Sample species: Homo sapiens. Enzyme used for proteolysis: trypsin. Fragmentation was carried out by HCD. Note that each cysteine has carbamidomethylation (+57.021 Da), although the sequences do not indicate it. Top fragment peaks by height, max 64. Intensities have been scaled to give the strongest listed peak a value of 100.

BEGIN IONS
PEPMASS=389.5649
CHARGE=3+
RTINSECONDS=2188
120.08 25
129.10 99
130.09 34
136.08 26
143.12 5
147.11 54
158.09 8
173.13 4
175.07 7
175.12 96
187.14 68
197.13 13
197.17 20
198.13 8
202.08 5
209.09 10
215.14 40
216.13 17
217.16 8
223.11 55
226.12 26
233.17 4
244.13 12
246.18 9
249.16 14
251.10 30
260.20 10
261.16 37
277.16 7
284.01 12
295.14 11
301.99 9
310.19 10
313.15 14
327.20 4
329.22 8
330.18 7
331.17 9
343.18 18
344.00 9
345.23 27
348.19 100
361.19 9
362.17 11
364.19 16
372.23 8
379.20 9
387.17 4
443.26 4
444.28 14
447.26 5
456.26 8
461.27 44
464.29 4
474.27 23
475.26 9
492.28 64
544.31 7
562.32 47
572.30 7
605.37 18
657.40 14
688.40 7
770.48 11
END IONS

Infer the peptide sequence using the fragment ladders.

Converting the precursor at m/z 389.5649 (3+) to neutral mass gives 1165.673 Da.

y ions in order from the C-terminus, measured from water plus a proton (19.018):
y1 147.11: +128.09 = K
y2 261.16: +114.05 = N
y3 348.19: +87.03 = S
y4 461.27: +113.08 = L/I
y5 562.32: +101.05 = T
Final y -> MH+: 604.36 = a gap of unknown composition

Take a proton (1.007) as the start and read the b series from the N-terminus:
b2 216.13: +215.12 = a gap consistent with K + S
b3 379.20: +163.07 = Y
b4 492.28: +113.08 = L/I
b5 605.37: +113.09 = L/I

Reading, N- to C-terminus: (215.12 Da)YLLTLSNK (unresolved stretches are given as masses). L = Leu or Ile.

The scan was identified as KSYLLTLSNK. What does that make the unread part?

- KS: calculated 215.127, observed 215.12
Peptide mass: 1165.671 Da (calculated).

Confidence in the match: almost certain, 99%
Peak identities:
mz,ion
129.10,y1-H2O
130.09,y1-NH3
136.08,immonium Y
147.11,y1
187.14,int LT-CO
197.13,int LT-H2O
198.13,b2-H2O
202.08,int SN
215.14,int LT
216.13,b2
223.11,int SY-CO
244.13,y2-NH3
249.16,int YL-CO
251.10,int SY
261.16,y2
277.16,int YL
330.18,y3-H2O
348.19,y3
361.19,b3-H2O
362.17,b3-NH3
364.19,int SYL
379.20,b3
443.26,y4-H2O
461.27,y4
464.29,a4
474.27,b4-H2O
475.26,b4-NH3
492.28,b4
544.31,y5-H2O
562.32,y5
605.37,b5
657.40,y6-H2O
688.40,b6-H2O
770.48,y7-H2O